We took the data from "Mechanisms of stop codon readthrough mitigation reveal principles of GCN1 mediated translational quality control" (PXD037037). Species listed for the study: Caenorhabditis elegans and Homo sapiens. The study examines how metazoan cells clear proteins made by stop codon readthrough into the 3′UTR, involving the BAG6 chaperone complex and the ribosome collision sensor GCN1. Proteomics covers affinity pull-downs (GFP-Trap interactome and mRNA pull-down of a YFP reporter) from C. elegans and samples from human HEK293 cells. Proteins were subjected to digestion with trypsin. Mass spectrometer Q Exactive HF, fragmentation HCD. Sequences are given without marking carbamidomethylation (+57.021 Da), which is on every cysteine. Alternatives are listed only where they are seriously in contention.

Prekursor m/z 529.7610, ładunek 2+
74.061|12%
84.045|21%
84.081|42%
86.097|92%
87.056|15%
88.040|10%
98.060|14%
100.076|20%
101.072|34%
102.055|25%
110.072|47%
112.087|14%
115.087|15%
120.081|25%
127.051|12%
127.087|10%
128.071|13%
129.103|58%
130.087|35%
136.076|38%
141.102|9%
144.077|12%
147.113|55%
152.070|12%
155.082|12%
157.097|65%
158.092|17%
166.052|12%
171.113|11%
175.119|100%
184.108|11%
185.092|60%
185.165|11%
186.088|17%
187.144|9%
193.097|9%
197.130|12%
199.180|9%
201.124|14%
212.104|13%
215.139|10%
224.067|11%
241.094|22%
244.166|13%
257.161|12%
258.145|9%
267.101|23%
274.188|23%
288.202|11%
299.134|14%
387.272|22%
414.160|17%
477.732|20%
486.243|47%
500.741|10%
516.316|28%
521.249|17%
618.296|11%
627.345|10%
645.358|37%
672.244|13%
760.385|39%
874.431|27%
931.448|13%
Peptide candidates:
- NPSDEDLLR	high
Modified residues: none
Molecular formula: C43H71N13O18
Error: +3.3 ppm
Explained intensity: 33%
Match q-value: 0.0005
Protein match: Gastric inhibitory polypeptide (GIP, P09681)
Position in protein: 122-130
Species: Homo sapiens
Observed mass: 1057.507 Da
Fragment annotation: y1 = 175.119 | imm L/I = 86.097 | y6 = 760.385 | y5 = 645.358 | y4 = 516.316 | imm E = 102.055 | imm E-H2O = 84.045 | b4 = 414.160 | y1-NH3 = 158.092 | parent-NH3^2 = 521.249 | a1 = 87.056 | imm R-NH3 = 112.087 | b3 = 299.134 | b2 = 212.104 | a2 = 184.108 | y2 = 288.202 | y5-H2O = 627.345 | imm D = 88.040